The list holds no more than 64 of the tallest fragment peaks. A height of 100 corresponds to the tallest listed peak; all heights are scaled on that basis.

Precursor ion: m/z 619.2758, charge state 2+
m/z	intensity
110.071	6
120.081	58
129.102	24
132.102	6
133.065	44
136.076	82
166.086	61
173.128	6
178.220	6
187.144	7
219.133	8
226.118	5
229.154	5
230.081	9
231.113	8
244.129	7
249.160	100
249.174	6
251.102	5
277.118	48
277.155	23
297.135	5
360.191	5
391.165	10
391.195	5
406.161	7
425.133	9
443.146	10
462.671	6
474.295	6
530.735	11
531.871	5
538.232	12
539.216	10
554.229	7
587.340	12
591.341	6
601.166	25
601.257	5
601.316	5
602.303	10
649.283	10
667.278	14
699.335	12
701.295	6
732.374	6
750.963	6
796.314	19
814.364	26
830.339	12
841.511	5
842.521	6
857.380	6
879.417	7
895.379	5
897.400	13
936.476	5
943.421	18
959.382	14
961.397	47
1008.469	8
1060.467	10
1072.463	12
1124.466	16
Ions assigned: 166.086 = y1 | 699.335 = y5 | 961.397 = y7 | 1124.466 = y8 | 277.155 = b2 | 539.216 = b4 | 943.421 = b7 | 1072.463 = b8 | 277.118 = y2-H2O | 406.161 = y3-H2O | 897.400 = y7-CH4SO | 1060.467 = y8-CH4SO | 360.191 = b3-CH4SO | 1008.469 = b8-CH4SO | 249.160 = a2 | 244.129 = int DK | 391.165 = int M(ox)DK | 391.195 = int DKF | 538.232 = int M(ox)DKF | 554.229 = int YM(ox)DK | 120.081 = imm(F) | 136.076 = imm(Y)
Top candidate: LYM(ox)DKFEEF [99%]
Mods: oxidation on M3; Calculated monoisotopic mass: 1236.5373 Da; Bonds covered: 5 of 8; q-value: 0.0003; From protein: Gamma-taxilin (TXLNG, Q9NUQ3); Residues whose order the peaks leave open: M3-D4, K5-E7

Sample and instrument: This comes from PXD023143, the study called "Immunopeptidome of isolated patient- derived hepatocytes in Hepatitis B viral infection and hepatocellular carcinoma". Sample origin: Homo sapiens. Conditions of this sample: extract: HLA-I bound peptides (immunoprecipitation). Take into account that no protease digestion was applied to these peptides. The instrument in this experiment was Orbitrap Fusion Lumos; ions were fragmented by HCD.